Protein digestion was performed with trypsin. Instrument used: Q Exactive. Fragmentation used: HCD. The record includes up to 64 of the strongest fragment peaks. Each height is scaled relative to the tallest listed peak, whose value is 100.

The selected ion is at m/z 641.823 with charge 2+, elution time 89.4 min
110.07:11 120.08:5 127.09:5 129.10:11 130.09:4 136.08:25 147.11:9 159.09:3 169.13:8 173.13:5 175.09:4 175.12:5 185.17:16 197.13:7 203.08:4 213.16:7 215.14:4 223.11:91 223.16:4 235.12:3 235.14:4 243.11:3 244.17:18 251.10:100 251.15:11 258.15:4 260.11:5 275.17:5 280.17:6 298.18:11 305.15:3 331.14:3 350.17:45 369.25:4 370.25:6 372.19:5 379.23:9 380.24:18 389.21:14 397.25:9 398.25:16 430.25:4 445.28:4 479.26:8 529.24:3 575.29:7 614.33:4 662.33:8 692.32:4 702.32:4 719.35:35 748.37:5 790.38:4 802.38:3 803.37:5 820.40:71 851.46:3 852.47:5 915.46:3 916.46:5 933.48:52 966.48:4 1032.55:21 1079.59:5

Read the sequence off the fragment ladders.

The precursor at m/z 641.823, charge 2+, has a neutral mass of 1281.631 Da.

y ladder, read from the C-terminal end, beginning with water plus a proton (19.018):
y1 147.11: +128.09 = K
y2 275.17: +128.06 = Q
y3 389.21: +114.04 = N
y4 575.29: +186.08 = W
y5 662.33: +87.04 = S
y6 719.35: +57.02 = G
y7 820.40: +101.05 = T
y8 933.48: +113.08 = L/I
y9 1032.55: +99.07 = V
MH+ exceeds the last y ion by 250.09, corresponding to a gap that may be S + Y (this step gives no order)

b ladder (N-terminus first), start = proton (1.007):
b2 251.10: +250.09 = a gap that may be S + Y (this step gives no order)
b3 350.17: +99.07 = V

The steps fix [gap 250.09]VLTGSWNQK, where a mass stands for residues that they leave open. Leu and Ile weigh the same, so both are written L.

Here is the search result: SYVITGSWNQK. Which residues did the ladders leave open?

The gap of 250.09 is SY, calculated 250.095.
Calculated mass 1281.635 Da; observed 1281.631 Da.

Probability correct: 99%
Annotation: 147.11 y1, 275.17 y2, 389.21 y3, 575.29 y4, 662.33 y5, 719.35 y6, 820.40 y7, 933.48 y8, 1032.55 y9, 251.10 b2, 350.17 b3, 129.10 y1-H2O, 130.09 y1-NH3, 258.15 y2-NH3, 372.19 y3-NH3, 702.32 y6-NH3, 802.38 y7-H2O, 803.37 y7-NH3, 916.46 y8-NH3, 223.11 a2, 185.17 int VI-CO, 197.13 int IT-H2O, 213.16 int VI, 215.14 int IT, 243.11 int NQ, 331.14 int GSW, 136.08 Imm-Y, 159.09 Imm-W